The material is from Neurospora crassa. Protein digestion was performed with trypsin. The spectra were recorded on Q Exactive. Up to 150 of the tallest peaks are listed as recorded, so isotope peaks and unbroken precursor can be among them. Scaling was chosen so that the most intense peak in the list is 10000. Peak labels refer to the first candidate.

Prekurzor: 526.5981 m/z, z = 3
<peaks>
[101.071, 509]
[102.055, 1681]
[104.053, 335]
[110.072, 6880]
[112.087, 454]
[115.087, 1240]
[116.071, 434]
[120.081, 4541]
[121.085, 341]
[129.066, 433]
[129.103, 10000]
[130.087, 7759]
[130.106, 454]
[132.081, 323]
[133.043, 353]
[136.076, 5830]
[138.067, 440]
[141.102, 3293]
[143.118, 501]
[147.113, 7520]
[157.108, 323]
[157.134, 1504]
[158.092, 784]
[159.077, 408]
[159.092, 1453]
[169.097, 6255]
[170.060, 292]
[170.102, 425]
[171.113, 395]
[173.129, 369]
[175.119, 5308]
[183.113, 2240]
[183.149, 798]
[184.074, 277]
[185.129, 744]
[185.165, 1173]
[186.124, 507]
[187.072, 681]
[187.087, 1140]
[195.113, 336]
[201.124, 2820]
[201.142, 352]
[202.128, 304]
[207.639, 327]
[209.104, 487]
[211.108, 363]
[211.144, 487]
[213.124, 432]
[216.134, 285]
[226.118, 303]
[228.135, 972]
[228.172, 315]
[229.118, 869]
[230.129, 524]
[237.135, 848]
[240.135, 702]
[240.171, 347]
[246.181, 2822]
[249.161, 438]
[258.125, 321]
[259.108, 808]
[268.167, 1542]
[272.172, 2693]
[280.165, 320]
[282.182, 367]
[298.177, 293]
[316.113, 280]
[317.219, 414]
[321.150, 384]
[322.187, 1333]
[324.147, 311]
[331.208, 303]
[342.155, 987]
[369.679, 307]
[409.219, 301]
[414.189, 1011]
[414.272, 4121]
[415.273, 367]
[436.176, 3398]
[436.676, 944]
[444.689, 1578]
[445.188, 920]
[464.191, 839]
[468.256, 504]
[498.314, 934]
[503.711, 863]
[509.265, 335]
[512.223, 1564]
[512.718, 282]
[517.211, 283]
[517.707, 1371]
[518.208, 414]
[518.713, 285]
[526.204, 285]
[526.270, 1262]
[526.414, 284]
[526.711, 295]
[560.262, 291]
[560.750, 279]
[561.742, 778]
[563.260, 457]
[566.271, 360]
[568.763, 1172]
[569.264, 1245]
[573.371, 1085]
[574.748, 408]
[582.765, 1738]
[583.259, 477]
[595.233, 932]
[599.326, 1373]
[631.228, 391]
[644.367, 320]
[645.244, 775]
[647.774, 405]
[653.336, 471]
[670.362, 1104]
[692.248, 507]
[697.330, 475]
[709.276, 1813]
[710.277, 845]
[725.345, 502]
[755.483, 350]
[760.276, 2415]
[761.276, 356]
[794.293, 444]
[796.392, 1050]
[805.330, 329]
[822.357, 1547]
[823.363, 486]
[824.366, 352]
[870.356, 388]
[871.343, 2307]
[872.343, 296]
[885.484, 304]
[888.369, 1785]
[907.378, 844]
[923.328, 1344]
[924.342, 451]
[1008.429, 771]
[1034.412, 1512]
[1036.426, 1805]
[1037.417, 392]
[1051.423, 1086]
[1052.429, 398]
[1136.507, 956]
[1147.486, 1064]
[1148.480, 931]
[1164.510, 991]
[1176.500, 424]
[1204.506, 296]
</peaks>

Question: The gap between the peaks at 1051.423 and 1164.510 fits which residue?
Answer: Spacing 113.087 -> leucine or isoleucine (L/I), residue mass 113.084.

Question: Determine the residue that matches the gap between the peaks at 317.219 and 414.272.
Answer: Delta = 97.053; match: proline (P) (residue mass 97.053).

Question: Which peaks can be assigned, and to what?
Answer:
129.10 → y(1)-H2O+
130.09 → y(1)-NH3+
147.11 → y(1)+
136.08 → Imm-Y
414.27 → y(4)+
436.18 → b(7)-NH3++
246.18 → y(2)+
871.34 → b(7)-NH3+
888.37 → b(7)+
582.77 → b(9)++
102.06 → Imm-E
444.69 → b(7)++
268.17 → int(PAV)
1034.41 → b(8)-NH3+
517.71 → b(8)-NH3++
1051.42 → b(8)+
1147.49 → b(9)-NH3+
1164.51 → b(9)+
436.68 → b(7)-NH3++ M+1
1148.48 → b(9)-NH3+ M+1
445.19 → b(7)++ M+1
240.14 → b(2)-H2O+
725.35 → y(12)++
112.09 → Imm-R-NH3
130.11 → y(1)-H2O+ M+1
317.22 → y(3)+
518.21 → b(8)-NH3++ M+1
1052.43 → b(8)+ M+1
870.36 → b(7)-H2O+
321.15 → b(5)-NH3++
282.18 → int(LPA)
415.27 → y(4)+ M+1
207.64 → y(4)++
228.17 → y(2)-H2O+
872.34 → b(7)-NH3+ M+1
518.71 → b(8)-NH3++ M+2
517.21 → b(8)-H2O++

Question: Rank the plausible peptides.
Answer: KEERDDDYLPAVK (confident, 99%)

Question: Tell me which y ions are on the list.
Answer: y1, y2, y3, y4 and y12.

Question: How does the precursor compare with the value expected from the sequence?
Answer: The expected m/z is 526.5984, making the error -0.5 ppm.

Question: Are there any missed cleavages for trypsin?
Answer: Yes, 2: after K1 and R4.

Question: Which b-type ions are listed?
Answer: b7, b8 and b9.